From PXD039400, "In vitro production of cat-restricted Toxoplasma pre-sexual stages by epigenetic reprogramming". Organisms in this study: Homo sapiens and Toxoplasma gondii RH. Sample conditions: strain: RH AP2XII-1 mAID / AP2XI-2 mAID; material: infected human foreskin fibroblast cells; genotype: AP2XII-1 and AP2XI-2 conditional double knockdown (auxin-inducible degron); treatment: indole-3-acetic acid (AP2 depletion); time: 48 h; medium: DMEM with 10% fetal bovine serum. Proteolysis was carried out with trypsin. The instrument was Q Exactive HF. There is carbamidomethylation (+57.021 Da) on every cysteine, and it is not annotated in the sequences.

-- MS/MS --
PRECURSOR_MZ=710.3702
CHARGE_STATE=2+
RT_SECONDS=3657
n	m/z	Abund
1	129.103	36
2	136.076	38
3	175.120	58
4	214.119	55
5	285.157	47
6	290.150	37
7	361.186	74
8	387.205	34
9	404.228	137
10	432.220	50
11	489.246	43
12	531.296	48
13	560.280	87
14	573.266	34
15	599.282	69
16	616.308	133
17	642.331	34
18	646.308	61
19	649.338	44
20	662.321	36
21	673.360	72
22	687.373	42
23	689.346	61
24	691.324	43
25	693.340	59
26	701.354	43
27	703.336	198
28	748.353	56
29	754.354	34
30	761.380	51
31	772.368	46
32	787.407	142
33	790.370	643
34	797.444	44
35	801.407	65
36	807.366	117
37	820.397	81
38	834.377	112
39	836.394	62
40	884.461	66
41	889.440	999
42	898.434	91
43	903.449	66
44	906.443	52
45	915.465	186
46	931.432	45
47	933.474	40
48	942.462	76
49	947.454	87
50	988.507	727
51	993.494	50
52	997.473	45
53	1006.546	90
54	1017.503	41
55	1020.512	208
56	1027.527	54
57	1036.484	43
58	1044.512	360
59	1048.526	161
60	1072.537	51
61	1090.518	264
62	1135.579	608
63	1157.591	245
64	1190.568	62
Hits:
1. AAAAFVVSSPDQTR (secure)
Formula: C61H98N18O21 | Monoisotopic mass: 1418.7154 Da | Mass error: +7.4 ppm | Intensity explained: 51% | Cleavages seen: 9 of 13 | Species: Toxoplasma gondii
Marked peaks:
y1 175.12
b3 214.12
b4 285.16
int AAF 290.15
int AAAF 361.19
y3-NH3 387.21
y3 404.23
b5 432.22
b6 531.30
y5-NH3 599.28
y5 616.31
precursor-H2O^2 701.35
y6 703.34
y7-H2O 772.37
y7 790.37
y8 889.44
y9 988.51
y10 1135.58